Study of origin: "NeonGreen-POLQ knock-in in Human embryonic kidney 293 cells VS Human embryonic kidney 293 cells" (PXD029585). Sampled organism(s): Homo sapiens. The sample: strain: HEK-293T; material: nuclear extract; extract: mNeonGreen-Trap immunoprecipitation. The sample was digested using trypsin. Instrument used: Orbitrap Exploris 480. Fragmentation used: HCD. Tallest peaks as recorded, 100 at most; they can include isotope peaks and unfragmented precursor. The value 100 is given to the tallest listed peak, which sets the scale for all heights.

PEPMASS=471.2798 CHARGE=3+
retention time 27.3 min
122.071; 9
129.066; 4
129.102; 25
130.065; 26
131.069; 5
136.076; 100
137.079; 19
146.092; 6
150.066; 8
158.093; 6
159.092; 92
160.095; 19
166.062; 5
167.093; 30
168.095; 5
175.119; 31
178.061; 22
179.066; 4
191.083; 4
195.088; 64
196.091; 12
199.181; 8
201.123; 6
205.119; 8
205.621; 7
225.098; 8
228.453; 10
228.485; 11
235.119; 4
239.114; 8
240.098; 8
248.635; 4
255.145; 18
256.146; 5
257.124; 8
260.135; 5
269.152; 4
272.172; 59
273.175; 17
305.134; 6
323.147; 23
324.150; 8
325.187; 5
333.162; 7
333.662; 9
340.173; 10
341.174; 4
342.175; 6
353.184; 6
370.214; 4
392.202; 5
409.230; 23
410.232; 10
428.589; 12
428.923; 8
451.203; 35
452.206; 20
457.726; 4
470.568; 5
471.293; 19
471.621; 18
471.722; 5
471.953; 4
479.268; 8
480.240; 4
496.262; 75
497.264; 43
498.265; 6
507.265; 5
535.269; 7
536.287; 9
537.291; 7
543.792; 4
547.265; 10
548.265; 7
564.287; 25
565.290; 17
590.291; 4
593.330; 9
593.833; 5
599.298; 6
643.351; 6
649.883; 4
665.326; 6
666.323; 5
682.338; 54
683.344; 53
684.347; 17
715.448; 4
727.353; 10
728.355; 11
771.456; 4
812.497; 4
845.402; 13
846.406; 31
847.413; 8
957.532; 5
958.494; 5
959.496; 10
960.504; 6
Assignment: ILVESVKNPERK, fairly high
Mods: none; Elemental formula: C62H110N18O19; Precursor error: -1.3 ppm; Matched intensity: 5%; Bond coverage: 6 of 11
Matched peaks: 643.35: y_5+, 771.46: y_6+, 957.53: y_8+, 479.27: y_8++, 543.79: y_9++, 593.33: y_10++, 649.88: y_11++, 129.10: y_1-H2O+, 199.18: a_2+, 593.83: y_10++ iso1